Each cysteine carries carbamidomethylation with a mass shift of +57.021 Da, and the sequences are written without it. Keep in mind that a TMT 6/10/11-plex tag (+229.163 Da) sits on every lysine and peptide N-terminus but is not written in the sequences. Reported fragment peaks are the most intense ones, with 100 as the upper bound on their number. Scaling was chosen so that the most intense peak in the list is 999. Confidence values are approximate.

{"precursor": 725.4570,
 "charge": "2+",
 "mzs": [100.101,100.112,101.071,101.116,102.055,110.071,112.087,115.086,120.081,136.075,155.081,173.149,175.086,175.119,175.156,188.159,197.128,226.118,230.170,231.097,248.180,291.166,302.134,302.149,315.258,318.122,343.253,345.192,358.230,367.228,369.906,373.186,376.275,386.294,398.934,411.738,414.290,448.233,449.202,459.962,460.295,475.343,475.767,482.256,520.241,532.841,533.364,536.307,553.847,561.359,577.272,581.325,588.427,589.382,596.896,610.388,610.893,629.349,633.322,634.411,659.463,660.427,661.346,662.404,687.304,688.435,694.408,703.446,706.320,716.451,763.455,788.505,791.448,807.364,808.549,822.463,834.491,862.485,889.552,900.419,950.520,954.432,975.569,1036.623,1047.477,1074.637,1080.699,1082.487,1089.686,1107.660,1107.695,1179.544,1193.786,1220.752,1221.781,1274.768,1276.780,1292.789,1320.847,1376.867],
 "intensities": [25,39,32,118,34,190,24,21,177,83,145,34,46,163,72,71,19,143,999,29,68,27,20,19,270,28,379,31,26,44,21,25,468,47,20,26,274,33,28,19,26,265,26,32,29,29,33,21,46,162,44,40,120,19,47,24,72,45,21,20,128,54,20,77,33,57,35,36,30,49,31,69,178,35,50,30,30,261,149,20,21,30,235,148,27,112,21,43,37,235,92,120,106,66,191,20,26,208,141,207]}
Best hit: IAFTEAIVK
Confidence: 99%
Other candidates: none in contention
PTMs: only the fixed ones
Monoisotopic mass: 1448.9008 Da
Precursor error: -1.0 ppm
Matched intensity: 56%
Cleavages seen: 8 of 8
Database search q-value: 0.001
Precursor neutral mass: 1448.899 Da
Cleavage: one end was not made by the enzyme
Order not shown by the fragments: none
Fragment matches:
102.055 immonium E
120.081 immonium F
230.170 tag ion
231.097 int. TE
302.134 int. TEA
315.258 a1
343.253 b1
376.275 y1
386.294 a2
414.290 b2
449.202 int. AFTE
475.343 y2
533.364 a3
561.359 b3
588.427 y3
634.411 a4
659.463 y4
662.404 b4
716.451 p-H2O++
763.455 a5
788.505 y5
791.448 b5
834.491 a6
862.485 b6
889.552 y6
975.569 b7
1036.623 y7
1074.637 b8
1107.660 y8

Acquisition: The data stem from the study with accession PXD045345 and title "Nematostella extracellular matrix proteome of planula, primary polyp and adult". This sample is of Nematostella vectensis origin. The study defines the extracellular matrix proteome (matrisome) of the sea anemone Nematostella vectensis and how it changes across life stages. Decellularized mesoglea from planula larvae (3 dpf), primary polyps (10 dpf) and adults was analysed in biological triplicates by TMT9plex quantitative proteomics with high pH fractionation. Recorded for this sample: material: decellularized mesoglea (extracellular matrix). Cleaved with trypsin. Spectra were acquired on Q Exactive.